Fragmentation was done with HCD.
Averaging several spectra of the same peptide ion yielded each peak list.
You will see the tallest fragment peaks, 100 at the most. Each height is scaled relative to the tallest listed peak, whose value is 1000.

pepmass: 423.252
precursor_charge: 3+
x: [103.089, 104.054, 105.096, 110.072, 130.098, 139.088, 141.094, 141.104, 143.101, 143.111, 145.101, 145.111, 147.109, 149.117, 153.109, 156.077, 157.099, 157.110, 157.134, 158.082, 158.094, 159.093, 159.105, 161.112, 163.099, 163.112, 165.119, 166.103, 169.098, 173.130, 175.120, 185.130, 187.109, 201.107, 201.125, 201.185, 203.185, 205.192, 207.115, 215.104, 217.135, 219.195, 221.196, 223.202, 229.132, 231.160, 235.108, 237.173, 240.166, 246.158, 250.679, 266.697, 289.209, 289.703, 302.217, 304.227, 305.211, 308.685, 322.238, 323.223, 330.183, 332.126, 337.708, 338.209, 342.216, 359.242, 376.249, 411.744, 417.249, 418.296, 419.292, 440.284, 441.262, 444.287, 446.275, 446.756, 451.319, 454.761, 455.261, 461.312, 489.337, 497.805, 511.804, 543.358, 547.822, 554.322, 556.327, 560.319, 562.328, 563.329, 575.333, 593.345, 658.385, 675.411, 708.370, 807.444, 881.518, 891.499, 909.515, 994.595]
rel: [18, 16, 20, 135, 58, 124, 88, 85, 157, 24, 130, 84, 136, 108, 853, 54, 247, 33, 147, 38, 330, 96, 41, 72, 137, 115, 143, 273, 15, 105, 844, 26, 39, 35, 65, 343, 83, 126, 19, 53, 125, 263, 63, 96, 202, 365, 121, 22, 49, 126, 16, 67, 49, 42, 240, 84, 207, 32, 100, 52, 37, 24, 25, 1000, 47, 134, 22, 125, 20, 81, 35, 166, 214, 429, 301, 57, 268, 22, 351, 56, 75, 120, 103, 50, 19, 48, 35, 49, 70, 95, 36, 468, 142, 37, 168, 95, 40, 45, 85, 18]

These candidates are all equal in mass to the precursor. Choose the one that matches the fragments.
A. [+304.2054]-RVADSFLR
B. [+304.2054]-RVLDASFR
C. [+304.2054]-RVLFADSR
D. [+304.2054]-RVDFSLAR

D; [+304.2054]-RVDFSLAR.

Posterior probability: 0.99
Matched peaks:
157.110	y1-H2O
158.094	y1-NH3
175.120	y1
229.132	y2-NH3
231.160	b1^2
246.158	y2
305.211	whole tag
338.209	b3^2
342.216	y3-NH3
359.242	y3
411.744	b4^2
417.249	precursor-H2O^3
446.275	y4
455.261	b5^2
461.312	b1
511.804	b6^2
543.358	b2-NH3
575.333	y5-H2O
593.345	y5
658.385	b3-NH3
675.411	b3
708.370	y6
807.444	y7
881.518	a5
891.499	b5-H2O
909.515	b5